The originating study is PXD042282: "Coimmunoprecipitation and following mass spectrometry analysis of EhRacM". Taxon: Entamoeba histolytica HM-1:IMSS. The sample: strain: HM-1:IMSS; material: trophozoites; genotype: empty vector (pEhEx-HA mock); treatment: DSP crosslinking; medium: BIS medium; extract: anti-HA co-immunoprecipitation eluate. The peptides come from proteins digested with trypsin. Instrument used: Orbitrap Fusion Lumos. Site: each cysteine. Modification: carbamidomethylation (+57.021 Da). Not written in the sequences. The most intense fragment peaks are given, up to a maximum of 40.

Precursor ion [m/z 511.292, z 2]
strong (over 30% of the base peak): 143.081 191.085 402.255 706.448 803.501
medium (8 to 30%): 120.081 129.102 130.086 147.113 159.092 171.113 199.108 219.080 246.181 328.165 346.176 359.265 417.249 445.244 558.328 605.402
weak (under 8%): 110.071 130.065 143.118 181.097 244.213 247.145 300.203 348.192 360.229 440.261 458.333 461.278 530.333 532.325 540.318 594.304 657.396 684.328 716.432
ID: SMPTFVLVK - 99%
Modified residues: none | Molecular formula: C48H80N10O12S | Calculated mass: 1020.5678 Da | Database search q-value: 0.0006 | Neutral mass: 1020.569 Da
Fragment annotation: 191.085 a2+ | 803.501 y7+ | 402.255 y7++ | 706.448 y6+ | 445.244 internal PTFV | 558.328 internal PTFVL | 605.402 y5+ | 147.113 y1+ | 171.113 internal PT-CO | 346.176 internal PTF | 359.265 y3+ | 130.086 y1-NH3+ | 199.108 internal PT | 129.102 y1-H2O+ | 219.080 b2+ | 328.165 internal PTF-H2O | 120.081 F immonium | 246.181 y2+ | 657.396 internal PTFVLV | 360.229 internal FVL | 458.333 y4+ | 348.192 internal TFV | 181.097 internal PT-H2O | 461.278 internal TFVL | 247.145 internal FV